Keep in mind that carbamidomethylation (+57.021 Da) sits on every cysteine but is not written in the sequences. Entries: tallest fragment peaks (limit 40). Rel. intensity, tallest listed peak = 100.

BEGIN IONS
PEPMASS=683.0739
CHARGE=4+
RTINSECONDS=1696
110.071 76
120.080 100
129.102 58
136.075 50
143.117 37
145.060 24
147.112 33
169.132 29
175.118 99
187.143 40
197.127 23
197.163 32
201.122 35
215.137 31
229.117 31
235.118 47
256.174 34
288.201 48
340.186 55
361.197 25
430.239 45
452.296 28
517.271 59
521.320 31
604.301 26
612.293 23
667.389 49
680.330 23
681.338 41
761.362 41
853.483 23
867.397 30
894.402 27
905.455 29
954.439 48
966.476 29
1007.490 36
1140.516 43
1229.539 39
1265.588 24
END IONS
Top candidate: RVPVSQPGMADPHQFFDDTSSAPSR - 0.90
Mods: none | Calculated mass: 2728.2664 Da | Precursor mass error: +0.0 ppm | Cleavages seen: 8 of 24 | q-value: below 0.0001 | Species: Mus musculus | Precursor neutral mass: 2728.266 Da
Labelled peaks: 120.08 = b2-NH3²⁺; 175.12 = y1; 110.07 = imm H; 517.27 = y5; 667.39 = b6; 430.24 = y4; 1229.54 = y11; 256.17 = b2; 521.32 = b5-H2O; 452.30 = b4; 604.30 = y6

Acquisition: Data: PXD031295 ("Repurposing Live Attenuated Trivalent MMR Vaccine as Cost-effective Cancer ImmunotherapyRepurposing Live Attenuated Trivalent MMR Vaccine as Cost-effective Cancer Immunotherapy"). The material is from Mus musculus. Conditions of this sample: strain: Hepa 1-6 syngeneic tumor; material: tumor tissue, formalin-fixed paraffin-embedded. The proteins underwent trypsin digestion. Instrument = Orbitrap Exploris 480.